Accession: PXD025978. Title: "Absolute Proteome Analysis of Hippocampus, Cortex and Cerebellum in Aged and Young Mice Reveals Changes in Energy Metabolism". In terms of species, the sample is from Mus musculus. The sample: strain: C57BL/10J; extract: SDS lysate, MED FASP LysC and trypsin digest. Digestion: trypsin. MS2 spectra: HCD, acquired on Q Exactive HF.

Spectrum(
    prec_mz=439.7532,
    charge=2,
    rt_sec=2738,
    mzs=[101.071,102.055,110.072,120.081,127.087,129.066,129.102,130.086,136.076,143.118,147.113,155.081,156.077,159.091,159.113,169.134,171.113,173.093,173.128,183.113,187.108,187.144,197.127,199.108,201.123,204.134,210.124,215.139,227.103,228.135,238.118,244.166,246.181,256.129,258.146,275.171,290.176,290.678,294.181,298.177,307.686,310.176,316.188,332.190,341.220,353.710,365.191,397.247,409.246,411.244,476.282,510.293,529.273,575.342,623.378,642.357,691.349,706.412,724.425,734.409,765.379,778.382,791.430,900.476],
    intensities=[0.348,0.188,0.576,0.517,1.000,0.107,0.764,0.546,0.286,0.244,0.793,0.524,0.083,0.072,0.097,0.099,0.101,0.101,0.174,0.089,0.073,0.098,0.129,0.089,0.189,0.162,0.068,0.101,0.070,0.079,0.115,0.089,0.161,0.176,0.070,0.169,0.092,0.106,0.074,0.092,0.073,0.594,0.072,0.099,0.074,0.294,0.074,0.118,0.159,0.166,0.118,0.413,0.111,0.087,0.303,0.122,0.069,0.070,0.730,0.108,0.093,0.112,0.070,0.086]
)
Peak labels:
147.11  y1
310.18  y2
409.25  y3
510.29  y4
623.38  y5
724.43  y6
411.24  y7²⁺
155.08  b2
256.13  b3
129.10  y1-H2O
130.09  y1-NH3
706.41  y6-H2O
353.71  y6-H2O²⁺
238.12  b3-H2O
127.09  a2
228.14  a3
171.11  int PT-CO
173.13  int TV-CO
183.11  int TV-H2O
187.14  int TL-CO
197.13  int TL-H2O
199.11  int PT
201.12  int TV
215.14  int TL
298.18  int TLT-H2O
316.19  int TLT
136.08  immonium Y
Best hit: GPTLTVYK - 99%
Modifications: none; Formula: C41H67N9O12; Precursor mass error: +1.1 ppm; Intensity explained: 62%; From protein: Cullin-1 (Cul1, Q9WTX6); Residues: 222-229